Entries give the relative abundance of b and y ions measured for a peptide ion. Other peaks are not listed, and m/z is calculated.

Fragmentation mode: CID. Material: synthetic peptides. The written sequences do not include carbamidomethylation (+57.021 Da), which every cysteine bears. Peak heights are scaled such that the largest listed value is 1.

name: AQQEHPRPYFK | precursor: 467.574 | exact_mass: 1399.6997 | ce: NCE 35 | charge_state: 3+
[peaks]
{147.113, 0.012} "y1"; {200.103, 0.171} "b2"; {294.181, 0.012} "y2"
{328.162, 0.024} "b3"; {404.229, 0.195} "y6^2"; {424.212, 0.037} "b7^2"
{457.204, 0.024} "b4"; {472.759, 0.085} "y7^2"; {537.280, 0.293} "y8^2"
{554.297, 0.049} "y4"; {594.263, 0.073} "b5"; {601.309, 1.000} "y9^2"
{627.804, 0.146} "b10^2"; {665.339, 0.024} "y10^2"; {807.451, 0.049} "y6"
END

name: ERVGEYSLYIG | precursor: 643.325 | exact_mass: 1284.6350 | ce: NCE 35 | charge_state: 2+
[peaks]
{189.123, 0.030} "y2"; {286.151, 0.010} "b2"; {352.187, 0.050} "y3"
{467.735, 0.020} "b8^2"; {549.267, 0.450} "b9^2"; {552.303, 0.010} "y5"
{571.283, 0.020} "b5"; {605.809, 1.000} "b10^2"; {715.366, 0.010} "y6"
{734.347, 0.030} "b6"; {821.379, 0.020} "b7"; {934.463, 0.150} "b8"
{1000.499, 0.010} "y9"; {1097.526, 0.340} "b9"
END